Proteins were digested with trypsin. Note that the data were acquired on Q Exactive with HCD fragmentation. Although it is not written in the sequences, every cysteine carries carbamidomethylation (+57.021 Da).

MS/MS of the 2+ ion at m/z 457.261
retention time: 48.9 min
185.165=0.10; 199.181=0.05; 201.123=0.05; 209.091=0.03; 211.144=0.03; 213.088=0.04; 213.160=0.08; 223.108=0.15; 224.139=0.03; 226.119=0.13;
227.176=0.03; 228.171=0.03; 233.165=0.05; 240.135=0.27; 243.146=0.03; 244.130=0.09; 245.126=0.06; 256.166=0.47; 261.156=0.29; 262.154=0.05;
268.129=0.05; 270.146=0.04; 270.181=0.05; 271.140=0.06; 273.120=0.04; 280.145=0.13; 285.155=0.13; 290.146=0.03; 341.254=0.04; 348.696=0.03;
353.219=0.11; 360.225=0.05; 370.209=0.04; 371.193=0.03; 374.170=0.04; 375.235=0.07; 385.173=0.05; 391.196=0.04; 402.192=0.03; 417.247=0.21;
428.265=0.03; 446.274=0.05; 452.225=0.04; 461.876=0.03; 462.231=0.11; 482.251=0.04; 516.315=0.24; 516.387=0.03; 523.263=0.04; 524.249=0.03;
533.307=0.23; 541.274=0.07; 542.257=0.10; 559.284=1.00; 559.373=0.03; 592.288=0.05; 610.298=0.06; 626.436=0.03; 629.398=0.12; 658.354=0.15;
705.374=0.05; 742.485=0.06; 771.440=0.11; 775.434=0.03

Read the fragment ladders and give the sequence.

Neutral mass 912.507 Da (precursor m/z 457.261, 2+).

y series from the C-terminal end, starting value H2O + H+ (19.018):
y(n) 391.196: +372.178 = possibly W + W
y(n) 462.231: +71.035 = A
y(n) 658.354: +196.123 = a gap, perhaps P + V
y(n) 771.440: +113.086 = L/I
Subtracting the last y ion from MH+: 142.07 = possibly A + A

Reading from the N-terminal end, the b series starts at a proton (1.007):
b(n) 256.166: +255.159 = a gap, perhaps R + V
b(n) 353.219: +97.053 = P

b 353.219 plus y 462.231 differs from the neutral mass plus two protons by 99.07 = V

That gives <gap 142.07>LPVA<gap 372.178>; these steps do not settle the rest. L stands for leucine or isoleucine, which have the same mass.

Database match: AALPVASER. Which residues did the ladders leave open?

142.07 Da is AA, whose residues add up to 142.074.
372.178 Da is SER, whose residues add up to 372.176.
Calculated mass 912.503 Da; observed 912.507 Da.

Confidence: 0.95
Assigned peaks: y4-NH3^2 at 223.11, a3 at 228.17, b3 at 256.17, b4 at 353.22, y3-NH3 at 374.17, y3 at 391.20, y4 at 462.23, y6 at 658.35, y7 at 771.44